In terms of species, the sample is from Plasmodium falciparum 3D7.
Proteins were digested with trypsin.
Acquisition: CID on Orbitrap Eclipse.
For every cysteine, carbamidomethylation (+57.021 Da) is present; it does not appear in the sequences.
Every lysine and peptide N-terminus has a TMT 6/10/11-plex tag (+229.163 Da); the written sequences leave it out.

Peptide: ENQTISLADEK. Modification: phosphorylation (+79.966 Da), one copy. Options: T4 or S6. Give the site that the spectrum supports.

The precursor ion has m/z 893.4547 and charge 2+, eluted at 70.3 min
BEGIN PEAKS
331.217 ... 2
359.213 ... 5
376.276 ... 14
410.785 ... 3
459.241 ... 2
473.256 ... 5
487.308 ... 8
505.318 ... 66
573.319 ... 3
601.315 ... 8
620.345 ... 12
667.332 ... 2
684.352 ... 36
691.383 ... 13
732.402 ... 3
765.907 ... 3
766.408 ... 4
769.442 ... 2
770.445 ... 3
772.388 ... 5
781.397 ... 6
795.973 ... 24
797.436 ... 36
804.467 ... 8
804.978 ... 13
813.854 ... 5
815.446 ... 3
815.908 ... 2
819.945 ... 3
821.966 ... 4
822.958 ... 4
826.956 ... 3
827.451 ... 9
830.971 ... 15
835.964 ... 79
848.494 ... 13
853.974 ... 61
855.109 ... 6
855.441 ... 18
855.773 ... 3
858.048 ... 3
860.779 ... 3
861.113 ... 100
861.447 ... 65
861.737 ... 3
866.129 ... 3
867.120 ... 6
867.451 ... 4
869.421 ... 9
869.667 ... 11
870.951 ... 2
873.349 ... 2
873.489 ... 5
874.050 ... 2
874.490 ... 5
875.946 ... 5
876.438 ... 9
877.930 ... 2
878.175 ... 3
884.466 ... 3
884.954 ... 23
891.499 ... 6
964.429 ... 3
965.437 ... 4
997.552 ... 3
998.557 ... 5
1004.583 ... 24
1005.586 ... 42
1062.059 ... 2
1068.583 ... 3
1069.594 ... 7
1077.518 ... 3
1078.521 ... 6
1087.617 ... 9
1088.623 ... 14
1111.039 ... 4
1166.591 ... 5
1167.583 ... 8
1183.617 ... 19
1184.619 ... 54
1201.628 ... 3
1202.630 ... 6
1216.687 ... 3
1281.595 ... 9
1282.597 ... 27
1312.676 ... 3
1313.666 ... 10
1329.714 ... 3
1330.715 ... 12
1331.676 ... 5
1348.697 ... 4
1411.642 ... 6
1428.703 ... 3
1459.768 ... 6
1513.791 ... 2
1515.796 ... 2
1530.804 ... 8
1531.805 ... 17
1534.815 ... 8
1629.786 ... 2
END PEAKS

The residue carrying it is T4: ENQT[+79.9663]ISLADEK. The observation of y6 at 891.499 and y7 at 1004.583 is consistent with T4 and inconsistent with S6.

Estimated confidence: 0.99
Marked peaks:
m/z 331.22: a1
m/z 359.21: b1
m/z 376.28: y1
m/z 473.26: b2
m/z 487.31: y2-H2O
m/z 505.32: y2
m/z 573.32: a3
m/z 601.32: b3
m/z 620.35: y3
m/z 684.35: b4-H3PO4
m/z 691.38: y4
m/z 797.44: b5-H3PO4
m/z 804.47: y5
m/z 873.49: y6-H2O
m/z 874.49: y6-H2O iso1
m/z 891.50: y6
m/z 964.43: b6-H2O
m/z 997.55: b7-H3PO4
m/z 1004.58: y7
m/z 1068.58: b8-H3PO4
m/z 1077.52: b7-H2O
m/z 1087.62: y8-H3PO4
m/z 1167.58: y8-H2O
m/z 1183.62: b9-H3PO4
m/z 1281.60: b9
m/z 1313.67: y9
m/z 1329.71: y10-H3PO4